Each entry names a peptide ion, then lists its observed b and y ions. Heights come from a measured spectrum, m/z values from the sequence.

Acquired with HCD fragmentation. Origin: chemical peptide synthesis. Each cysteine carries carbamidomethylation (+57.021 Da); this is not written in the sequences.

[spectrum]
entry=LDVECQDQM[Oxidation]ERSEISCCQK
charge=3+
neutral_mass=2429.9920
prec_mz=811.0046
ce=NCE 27
         M/Z         Int.          Ion
     147.113           50           y1
     229.118          619           b2
     328.187          230           b3
     435.202           80           y3
     457.229          110           b4
     584.266           80         y9++
     595.233           60           y4
     648.787           90        y10++
     682.265          210           y5
     722.305           80        y11++
     786.334          210        y12++
     795.349          100           y6
     843.848          290        y13++
     860.345           30           b7
     907.877          260        y14++
     987.892          699        y15++
     988.404          999           b8
    1011.423          110           y8
    1052.414          500        y16++
    1101.948          180        y17++
    1159.461          140        y18++

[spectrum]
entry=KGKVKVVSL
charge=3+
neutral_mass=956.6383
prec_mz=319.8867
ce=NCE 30
         M/Z         Int.          Ion
     132.102          999           y1
     186.124          170           b2
     219.134          320           y2
     271.195           40         b5++
     314.219          100           b3
     320.729          110         b6++
     370.263          130         b7++
     413.287          210           b4
     413.779          210         b8++
     415.279           30         y8++
     541.382          100           b5
     545.366           20           y5
     640.450          140           b6

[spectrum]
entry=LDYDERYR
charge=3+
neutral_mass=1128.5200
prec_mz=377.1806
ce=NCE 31
         M/Z         Int.          Ion
     175.119          440           y1
     229.118           60           b2
     247.645          130         y3++
     312.167          809         y4++
     338.182           60           y2
     369.680           80         y5++
     451.212          679         y6++
     478.211           20         b7++
     508.725          999         y7++

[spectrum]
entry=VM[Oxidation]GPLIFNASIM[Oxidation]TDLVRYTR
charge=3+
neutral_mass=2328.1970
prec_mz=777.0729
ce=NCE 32
         M/Z         Int.          Ion
     175.119          111           y1
     247.111          322           b2
     304.133          133           b3
     404.245           89         y6++
     439.230           44           y3
     461.759           22         y7++
     514.269           44           b5
     585.800           11         y9++
     627.353           55           b6
     642.342           11        y10++
     685.858          100        y11++
     721.377          144        y12++
     778.398          311        y13++
     807.484          133           y6
     851.933          999        y14++
     908.475          311        y15++
     965.017          100        y16++
    1013.543          178        y17++
    1042.054          821        y18++
    1115.572           22        y19++

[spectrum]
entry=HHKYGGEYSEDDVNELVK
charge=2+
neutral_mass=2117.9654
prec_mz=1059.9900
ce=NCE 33
         M/Z         Int.          Ion
     147.113          140           y1
     246.181          160           y2
     275.125          999           b2
     359.265          100           y3
     403.220           40           b3
     488.308           70           y4
     566.283           50           b4
     602.351          120           y5
     623.305           40           b5
     652.271           40        b11++
     680.326           20           b6
     701.419          110           y6
     709.784          290        b12++
     759.318          210        b13++
     809.369           90           b7
     880.861          480        b15++
     922.931          130        y16++
     931.473           60           y8
     937.403          180        b16++
     972.432           60           b8
     986.937           80        b17++
     991.461          260        y17++
    1147.548           80          y10
    1188.507           30          b10
    1303.534           50          b11
    1310.611           70          y11
    1418.561          110          b12
    1496.675           40          y13
    1517.629           80          b13
    1553.697          130          y14
    1631.672           30          b14
    1716.760          200          y15
    1760.715           60          b15
    1844.855          150          y16

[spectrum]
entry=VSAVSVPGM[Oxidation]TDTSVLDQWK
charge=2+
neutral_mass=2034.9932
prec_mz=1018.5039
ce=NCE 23
         M/Z         Int.          Ion
     147.113           10           y1
     258.145           50           b3
     333.192           30           y2
     357.213           90           b4
     444.245          200           b5
     461.251           20           y3
     543.314          430           b6
     576.278           40           y4
     689.362           40           y5
     747.351          410        y13++
     796.885           90        y14++
     840.401           70        y15++
     844.423           20           b9
     875.462           20           y7
     889.935           60        y16++
     925.454           30        y17++
     945.471           20          b10
     976.510           30           y8
    1091.537           20           y9
    1161.546           10          b12
    1192.584           40          y10
    1396.641           30          y12
    1493.694          999          y13
    1592.762           30          y14
    1679.795           40          y15

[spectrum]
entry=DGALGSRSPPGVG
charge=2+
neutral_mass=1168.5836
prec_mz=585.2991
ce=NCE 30
         M/Z         Int.          Ion
     173.056          310           b2
     175.108          120           y2
     244.093          899           b3
     329.182          160           y4
     357.177          120           b4
     372.685           30         b8++
     407.214           30         y9++
     414.198           30           b5
     421.212           60         b9++
     426.235          310           y5
     463.756           40        y10++
     469.738           40        b10++
     498.249          110        b11++
     513.267           60           y6
     547.783           70        b12++
     657.331          130           b7
     669.368           70           y7
     744.363          210           b8
     756.400          170           y8
     813.421          999           y9
     841.416           40           b9
     926.505          250          y10
     995.490          460          b11

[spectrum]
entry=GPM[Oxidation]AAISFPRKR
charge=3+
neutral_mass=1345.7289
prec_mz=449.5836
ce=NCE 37
         M/Z         Int.          Ion
     155.081          240           b2
     175.119          420           y1
     278.688           70         y4++
     302.117           60           b3
     303.214           60           y2
     352.222           60         y5++
     373.154           20           b4
     395.738          170         y6++
     452.280          250         y7++
     487.798          480         y8++
     523.317          999         y9++
     596.835          180        y10++
     703.436           50           y5
     790.468          140           y6
     903.552           40           y7
     974.589           20           y8

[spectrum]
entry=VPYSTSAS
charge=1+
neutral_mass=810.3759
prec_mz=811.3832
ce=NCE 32
         M/Z         Int.          Ion
     197.128          999           b2
     264.119           90           y3
     360.192          460           b3
     447.224          609           b4
     452.199          110           y5
     548.271          160           b5
     635.304          140           b6
     706.341          170           b7
     712.315          609           y7

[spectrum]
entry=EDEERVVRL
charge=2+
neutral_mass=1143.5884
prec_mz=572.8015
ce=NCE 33
         M/Z         Int.          Ion
     132.102           50           y1
     245.077           90           b2
     288.203           90           y2
     321.724          200         y5++
     374.119           20           b3
     386.245          450         y6++
     387.271          130           y3
     450.767          999         y7++
     486.340          190           y4
     507.254          739         b8++
     508.280          240         y8++
     659.263           70           b5
     758.332           70           b6
     857.400          160           b7

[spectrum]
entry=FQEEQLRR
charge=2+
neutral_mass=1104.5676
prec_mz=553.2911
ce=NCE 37
         M/Z         Int.          Ion
     175.119          999           y1
     276.134          599           b2
     286.685          300         y4++
     331.220           50           y2
     351.206          360         y5++
     405.177          120           b3
     415.728          140         y6++
     444.304           40           y3
     479.757          380         y7++
     534.219           60           b4
     572.363           90           y4
     662.278           40           b5
     701.405          120           y5
     830.448          250           y6
     931.463          210           b7
     958.506           20           y7

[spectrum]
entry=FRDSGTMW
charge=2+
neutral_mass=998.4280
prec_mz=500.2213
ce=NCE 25
         M/Z         Int.          Ion
     205.097          639           y1
     336.138          110           y2
     563.257           30           b5
     664.305          290           b6
     795.345          999           b7

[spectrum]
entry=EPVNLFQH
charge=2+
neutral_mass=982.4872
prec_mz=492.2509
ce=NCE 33
         M/Z         Int.          Ion
     156.077          999           y1
     227.103           30           b2
     284.135          220           y2
     427.730           90         y7++
     431.204          509           y3
     544.288          280           y4
     553.298           20           b5
     658.331          470           y5
     757.399          160           y6